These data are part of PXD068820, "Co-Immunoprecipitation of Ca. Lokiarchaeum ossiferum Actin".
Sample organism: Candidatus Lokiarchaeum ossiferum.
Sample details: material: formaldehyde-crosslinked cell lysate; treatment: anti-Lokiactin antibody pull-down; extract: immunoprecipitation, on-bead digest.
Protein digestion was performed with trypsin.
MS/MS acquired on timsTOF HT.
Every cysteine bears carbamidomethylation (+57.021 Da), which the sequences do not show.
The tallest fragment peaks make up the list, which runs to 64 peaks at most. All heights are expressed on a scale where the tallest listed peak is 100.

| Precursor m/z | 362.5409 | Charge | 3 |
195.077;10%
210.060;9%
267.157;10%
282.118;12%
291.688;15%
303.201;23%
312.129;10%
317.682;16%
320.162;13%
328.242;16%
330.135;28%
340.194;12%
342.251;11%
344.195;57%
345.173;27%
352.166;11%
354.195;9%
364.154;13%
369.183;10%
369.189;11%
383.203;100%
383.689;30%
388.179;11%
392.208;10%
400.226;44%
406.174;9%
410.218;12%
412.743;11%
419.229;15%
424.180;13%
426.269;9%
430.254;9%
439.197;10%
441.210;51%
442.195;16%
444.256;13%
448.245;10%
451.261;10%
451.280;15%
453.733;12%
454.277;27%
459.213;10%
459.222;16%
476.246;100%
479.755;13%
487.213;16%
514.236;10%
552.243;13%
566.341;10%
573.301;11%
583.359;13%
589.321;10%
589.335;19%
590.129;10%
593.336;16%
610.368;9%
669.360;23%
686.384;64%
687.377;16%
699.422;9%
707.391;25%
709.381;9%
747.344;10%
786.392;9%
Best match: KRDPINQSK (moderate)
Matched peaks: y4 (476.246) | y5 (589.335) | y6 (686.384) | b3 (400.226) | b5 (610.368) | y3-H2O (344.195) | y3-NH3 (345.173) | y4-NH3 (459.222) | y6-NH3 (669.360) | y7-H2O²⁺ (392.208) | b3-NH3 (383.203) | b5-NH3 (593.336) | b6-NH3 (707.391) | b6-NH3²⁺ (354.195) | int RDP (369.189)